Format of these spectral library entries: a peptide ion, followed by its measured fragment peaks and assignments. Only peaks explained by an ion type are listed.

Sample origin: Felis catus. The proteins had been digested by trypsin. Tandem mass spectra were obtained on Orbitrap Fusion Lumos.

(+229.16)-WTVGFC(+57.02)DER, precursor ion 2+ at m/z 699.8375
• [1095.5131,55] b7
• [983.4240,26] y8
• [980.4837,9] b6
• [882.3738,12] y7
• [820.4573,16] b5
• [783.3085,12] y6
• [673.3881,17] b4
• [616.3667,15] b3
• [588.3707,6] a3
• [517.2974,17] b2
• [416.2509,20] b1
• [388.2558,9] a1
• [304.1616,100] y2
• [230.1701,69] intact tag
• [201.1229,7] internal TV
• [175.1188,38] y1
• [120.0809,11] immonium F
ID confidence: 0.99

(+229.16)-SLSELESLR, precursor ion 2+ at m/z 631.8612
• [975.5181,58] b7
• [957.5057,26] b7-H2O
• [946.5195,37] y8
• [888.4825,94] b6
• [860.4890,21] a6
• [833.4390,31] y7
• [759.4443,66] b5
• [746.4027,15] y6
• [646.3589,91] b4
• [622.8548,62] p-H2O²⁺
• [617.3610,35] y5
• [517.3187,14] b3
• [430.2853,22] b2
• [375.2345,53] y3
• [358.2073,14] y3-NH3
• [317.2017,42] b1
• [289.2064,16] a1
• [288.2027,14] y2
• [230.1699,99] intact tag
• [175.1185,100] y1
• [158.0922,21] y1-NH3
• [102.0548,14] immonium E
ID confidence: 0.99

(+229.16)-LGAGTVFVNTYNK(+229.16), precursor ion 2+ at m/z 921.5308
• [1499.7922,16] y12
• [1371.7327,13] y10
• [1213.6874,12] y8
• [1189.6740,10] b10
• [1114.6101,19] y7
• [974.5842,20] b8
• [967.5415,12] y6
• [913.0133,14] p-NH3²⁺
• [912.5203,9] p-H2O²⁺
• [875.5156,26] b7
• [868.4698,18] y5
• [754.4293,19] y4
• [728.4474,18] b6
• [700.4551,14] a6
• [653.3765,19] y3
• [629.3814,32] b5
• [528.3337,12] b4
• [490.3186,15] y2
• [471.3146,10] b3
• [400.2744,18] b2
• [376.2765,29] y1
• [343.2537,15] b1
• [315.2598,22] a1
• [230.1700,100] intact tag
ID confidence: 0.99

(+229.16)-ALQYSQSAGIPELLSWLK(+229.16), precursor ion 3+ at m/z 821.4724
• [1248.6783,50] b10
• [1220.6844,21] a10
• [1214.7319,85] y8
• [1135.5945,100] b9
• [1078.5767,25] b8
• [1060.5706,13] b8-H2O
• [1007.5347,16] b7
• [875.5493,29] y5
• [792.4489,23] b5
• [762.4711,60] y4
• [705.4141,31] b4
• [675.4391,41] y3
• [542.3510,37] b3
• [489.3604,74] y2
• [376.2763,72] y1
• [340.1871,44] internal IPE
• [230.1700,58] intact tag
• [227.1024,33] internal PE
• [136.0755,24] immonium Y
ID confidence: 0.99

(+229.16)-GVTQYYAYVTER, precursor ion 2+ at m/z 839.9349
• [1293.6042,38] y10
• [1274.6643,20] b9
• [1192.5531,38] y9
• [1175.5833,60] b8
• [1064.5020,26] y8
• [1012.5232,80] b7
• [941.4852,41] b6
• [901.4350,21] y7
• [778.4239,68] b5
• [615.3621,58] b4
• [487.3058,22] b3
• [386.2592,30] b2
• [358.2642,30] a2
• [287.1905,42] b1
• [230.1691,100] intact tag
• [175.1179,73] y1
• [136.0749,63] immonium Y
ID confidence: 0.99

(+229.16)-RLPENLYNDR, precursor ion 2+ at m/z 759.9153
• [1344.7014,34] b9
• [1327.6801,5] b9-NH3
• [1133.5537,20] y9
• [1020.4729,18] y8
• [935.5508,4] b6-NH3
• [839.4893,3] b5
• [822.4641,8] b5-NH3
• [794.3757,5] y6
• [777.3543,4] y6-NH3
• [751.4012,100] p-NH3²⁺
• [750.9093,12] p-H2O²⁺
• [725.4502,7] b4
• [672.8565,18] b9²⁺
• [482.3278,6] b2-NH3
• [476.7911,3] b6²⁺
• [420.2502,4] b5²⁺
• [386.2710,13] b1
• [341.1442,4] internal PEN
• [273.1193,4] y2-NH3
• [230.1697,8] intact tag
• [175.1184,35] y1
• [136.0752,4] immonium Y
• [112.0867,4] immonium R-NH3
ID confidence: 0.99